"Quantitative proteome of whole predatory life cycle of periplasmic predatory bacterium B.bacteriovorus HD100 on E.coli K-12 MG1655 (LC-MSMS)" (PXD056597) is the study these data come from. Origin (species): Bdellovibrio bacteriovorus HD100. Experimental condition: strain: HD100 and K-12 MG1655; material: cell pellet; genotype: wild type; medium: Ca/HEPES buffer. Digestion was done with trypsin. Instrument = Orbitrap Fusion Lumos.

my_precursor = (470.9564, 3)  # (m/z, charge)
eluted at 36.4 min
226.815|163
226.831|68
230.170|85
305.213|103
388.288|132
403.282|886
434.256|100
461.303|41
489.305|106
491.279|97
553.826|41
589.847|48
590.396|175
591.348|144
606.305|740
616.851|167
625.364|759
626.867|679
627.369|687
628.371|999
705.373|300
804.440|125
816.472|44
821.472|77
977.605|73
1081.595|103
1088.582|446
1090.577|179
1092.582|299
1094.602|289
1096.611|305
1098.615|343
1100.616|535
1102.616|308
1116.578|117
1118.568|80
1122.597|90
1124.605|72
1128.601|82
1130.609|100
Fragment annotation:
403.282	y4 2+
977.605	y6 +GD
489.305	y6 2+
434.256	b1 +[TMTpro]-E
491.279	b2 +G
606.305	b3 +D
705.373	b4 +V
804.440	b5 +V
590.396	y2-NH3
305.213	intact tag
Potential peptides:
- [TMTpro]-EGDVVK[TMTpro]R [98%]
Elemental formula: C49[13C]14H109N13[15N]4O18
Calculated mass: 1409.8488 Da
Error: -1.0 ppm
Bonds covered: 5 of 6
Protein match: ATP synthase subunit alpha (atpA, Q6MGM5)
Taxon: Bdellovibrio bacteriovorus
Residues whose order the peaks leave open: K6-R7